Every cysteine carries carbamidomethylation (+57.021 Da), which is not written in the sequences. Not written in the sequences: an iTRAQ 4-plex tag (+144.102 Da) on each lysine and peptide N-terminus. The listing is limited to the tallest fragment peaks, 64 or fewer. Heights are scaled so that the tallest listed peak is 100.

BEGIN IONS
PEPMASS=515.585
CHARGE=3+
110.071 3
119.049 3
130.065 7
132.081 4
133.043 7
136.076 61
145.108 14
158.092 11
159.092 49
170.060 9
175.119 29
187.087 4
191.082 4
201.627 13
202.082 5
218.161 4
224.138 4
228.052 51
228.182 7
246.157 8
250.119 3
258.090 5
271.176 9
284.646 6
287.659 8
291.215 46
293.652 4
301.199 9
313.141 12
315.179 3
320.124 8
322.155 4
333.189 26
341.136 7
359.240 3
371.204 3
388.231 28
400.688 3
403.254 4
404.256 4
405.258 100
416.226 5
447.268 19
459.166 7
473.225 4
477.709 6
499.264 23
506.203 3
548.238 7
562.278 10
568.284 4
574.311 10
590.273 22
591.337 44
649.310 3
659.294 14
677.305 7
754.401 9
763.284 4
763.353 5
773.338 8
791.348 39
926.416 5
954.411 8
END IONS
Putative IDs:
* TSPCSNYWNK [high, 99%]
Modified residues: only the fixed ones | Elemental formula: C62[13C]6H101N17[15N]2O20S | Calculated mass: 1543.7333 Da | Intensity explained: 65% | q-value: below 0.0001 | Species: Mus musculus | Neutral mass: 1543.733 Da
What each peak is: 133.043: imm(C(cam)); 136.076: imm(Y); 145.108: whole tag; 159.092: imm(W); 202.082: internal SN; 218.161: a1; 246.157: b1; 258.090: internal PC; 287.659: y3-NH3^2; 291.215: y1; 315.179: b2-H2O; 333.189: b2; 388.231: y2-NH3; 405.258: y2; 459.166: internal PCSN; 562.278: a4; 574.311: y3-NH3; 590.273: b4; 591.337: y3; 649.310: a5; 659.294: b5-H2O; 677.305: b5; 754.401: y4; 763.353: a6; 773.338: b6-H2O; 791.348: b6; 926.416: a7; 954.411: b7

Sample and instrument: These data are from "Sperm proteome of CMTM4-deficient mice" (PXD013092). In terms of species, the sample is from Mus musculus. Sample details: material: sperm; itraq mix: Cmtm4 knockout and wild type. The sample was digested using trypsin. For these measurements the instrument was Q Exactive.